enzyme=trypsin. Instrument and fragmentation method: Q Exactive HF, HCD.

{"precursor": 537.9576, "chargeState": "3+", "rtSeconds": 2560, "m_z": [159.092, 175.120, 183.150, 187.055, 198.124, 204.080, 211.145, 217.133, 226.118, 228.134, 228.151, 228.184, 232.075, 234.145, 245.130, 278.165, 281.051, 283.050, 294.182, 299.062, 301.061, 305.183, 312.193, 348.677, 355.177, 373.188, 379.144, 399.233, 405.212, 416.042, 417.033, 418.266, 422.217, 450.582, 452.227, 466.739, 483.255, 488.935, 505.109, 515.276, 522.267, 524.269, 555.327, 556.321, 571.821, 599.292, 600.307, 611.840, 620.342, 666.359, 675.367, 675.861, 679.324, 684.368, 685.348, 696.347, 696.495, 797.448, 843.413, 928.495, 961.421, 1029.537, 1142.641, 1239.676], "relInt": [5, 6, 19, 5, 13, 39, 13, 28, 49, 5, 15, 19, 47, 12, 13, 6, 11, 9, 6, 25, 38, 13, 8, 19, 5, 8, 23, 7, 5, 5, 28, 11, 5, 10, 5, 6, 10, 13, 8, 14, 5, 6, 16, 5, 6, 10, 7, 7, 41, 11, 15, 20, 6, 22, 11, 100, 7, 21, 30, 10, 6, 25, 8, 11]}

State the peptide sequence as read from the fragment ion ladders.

The precursor at m/z 537.9576, charge 3+, has a neutral mass of 1610.851 Da.

y ladder as read from the C-terminus, with water plus a proton (19.018) as the base:
y2 234.145: +215.127 = a gap that may be K + S (this step gives no order)
y3 305.183: +71.038 = A
y4 418.266: +113.083 = L/I
y5 555.327: +137.061 = H
y7 797.448: +242.121 = a gap that may be E + L/I, or K + N, or N + Q (this step gives no order)
y9 1029.537: +232.089 = a gap that may be M + T (this step gives no order)
y10 1142.641: +113.104 = L/I
y11 1239.676: +97.035 = P
Gap from the last y ion to MH+: 372.18 = a gap that this step does not resolve

b ladder as read from the N-terminus, with a proton (1.007) as the base:
b2 245.130: +244.123 = a gap that may be F + P, or L/I + M (this step gives no order)
b3 373.188: +128.058 = Q
b? 684.368: +311.180 = a gap that this step does not resolve
b? 928.495: +244.127 = a gap that may be F + P, or L/I + M (this step gives no order)

Between the cleavages of b 684.368 and y 1029.537, by the precursor mass: 101.04 = T
Between the cleavages of b 684.368 and y 797.448, by the precursor mass: 131.05 = M
Between the cleavages of b 928.495 and y 797.448, by the precursor mass: 113.08 = L/I
Between the cleavages of b 928.495 and y 555.327, by the precursor mass: 129.04 = E

That gives [244.123 Da]QPLTMLEHLA[215.127 Da]; these steps do not settle the rest. L = Leu or Ile.

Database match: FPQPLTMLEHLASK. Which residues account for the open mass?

- FP: calculated 244.121, observed 244.123
- SK: calculated 215.127, observed 215.127
The peptide's calculated mass is 1610.849 Da.

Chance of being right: 99%
What each peak is: 217.13 [a2+], 234.15 [y2+], 245.13 [b2+], 278.17 [y5++], 294.18 [int PLT-H2O], 305.18 [y3+], 312.19 [int PLT], 355.18 [b3-H2O+], 373.19 [b3+], 399.23 [y7++], 418.27 [y4+], 452.23 [b4-H2O+], 488.94 [y13+++], 515.28 [y9++], 555.33 [y5+], 556.32 [int PLTML], 571.82 [y10++], 611.84 [y11-NH3++], 620.34 [y11++], 666.36 [b6-H2O+], 675.37 [y12-H2O++], 675.86 [y12-NH3++], 684.37 [b6+], 797.45 [y7+], 928.50 [b8+], 1029.54 [y9+], 1142.64 [y10+], 1239.68 [y11+]
Probable co-eluting peptide: C[Carbamidomethyl]AFPFNYR [z=2] - 175.12 [y1+], 232.08 [b2+], 379.14 [b3+], 599.29 [y4+], 696.35 [y5+], 843.41 [y6+]